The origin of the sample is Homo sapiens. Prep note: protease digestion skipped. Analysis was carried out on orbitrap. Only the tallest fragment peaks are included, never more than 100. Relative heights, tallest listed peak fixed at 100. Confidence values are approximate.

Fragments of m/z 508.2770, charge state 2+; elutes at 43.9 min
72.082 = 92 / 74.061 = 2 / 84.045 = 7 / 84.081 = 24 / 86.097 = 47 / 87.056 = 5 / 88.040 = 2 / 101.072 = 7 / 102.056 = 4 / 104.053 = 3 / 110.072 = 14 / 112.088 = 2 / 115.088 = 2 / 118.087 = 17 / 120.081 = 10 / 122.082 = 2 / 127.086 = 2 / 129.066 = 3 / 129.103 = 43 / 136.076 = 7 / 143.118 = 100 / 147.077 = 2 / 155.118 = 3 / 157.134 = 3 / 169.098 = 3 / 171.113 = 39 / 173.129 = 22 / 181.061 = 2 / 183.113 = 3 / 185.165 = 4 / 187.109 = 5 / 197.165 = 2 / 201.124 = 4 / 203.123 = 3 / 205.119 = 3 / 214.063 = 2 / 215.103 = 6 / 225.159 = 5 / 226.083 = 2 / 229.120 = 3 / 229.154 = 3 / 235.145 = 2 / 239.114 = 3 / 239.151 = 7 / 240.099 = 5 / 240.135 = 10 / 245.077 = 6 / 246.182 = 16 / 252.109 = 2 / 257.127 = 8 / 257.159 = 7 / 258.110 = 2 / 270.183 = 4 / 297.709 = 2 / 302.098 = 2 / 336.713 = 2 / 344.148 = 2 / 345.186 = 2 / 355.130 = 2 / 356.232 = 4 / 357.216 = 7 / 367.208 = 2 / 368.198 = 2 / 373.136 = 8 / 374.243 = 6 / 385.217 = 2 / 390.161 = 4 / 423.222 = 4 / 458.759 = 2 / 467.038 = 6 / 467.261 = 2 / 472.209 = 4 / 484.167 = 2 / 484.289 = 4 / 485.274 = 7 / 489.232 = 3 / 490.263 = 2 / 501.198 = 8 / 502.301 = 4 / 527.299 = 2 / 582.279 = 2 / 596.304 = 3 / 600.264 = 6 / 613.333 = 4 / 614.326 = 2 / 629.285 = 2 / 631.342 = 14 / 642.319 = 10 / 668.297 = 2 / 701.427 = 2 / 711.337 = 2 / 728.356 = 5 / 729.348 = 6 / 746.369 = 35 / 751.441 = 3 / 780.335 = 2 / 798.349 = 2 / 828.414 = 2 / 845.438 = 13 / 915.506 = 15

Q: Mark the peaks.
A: 118.087 y1, 246.182 y2, 374.243 y3, 502.301 y4, 631.342 y5, 746.369 y6, 845.438 y7, 423.222 y7^2, 171.113 b2, 270.183 b3, 642.319 b6, 229.154 y2-17, 356.232 y3-18, 357.216 y3-17, 484.289 y4-18, 485.274 y4-17, 613.333 y5-18, 614.326 y5-17, 728.356 y6-18, 729.348 y6-17, 828.414 y7-17, 143.118 a2, 187.109 internal-VD-28, 215.103 internal-VD, 240.099 internal-EQ-18, 245.077 internal-DE, 257.127 internal-QQ, 258.110 internal-EQ, 344.148 internal-VDE, 373.136 internal-DEQ, 472.209 internal-VDEQ, 501.198 internal-DEQQ, 72.082 imm(V), 84.045 imm(E-18), 84.081 imm(K-17), 86.097 imm(L/I), 88.040 imm(D), 101.072 imm(Q), 102.056 imm(E)

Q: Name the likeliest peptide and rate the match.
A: {"GLVDEQQKV": 0.99}

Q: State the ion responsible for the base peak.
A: The peak at m/z 143.118 is assigned to a2, which represents the first 2 residues (GL), charge 1+, minus CO.

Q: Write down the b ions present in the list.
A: b2, b3 and b6.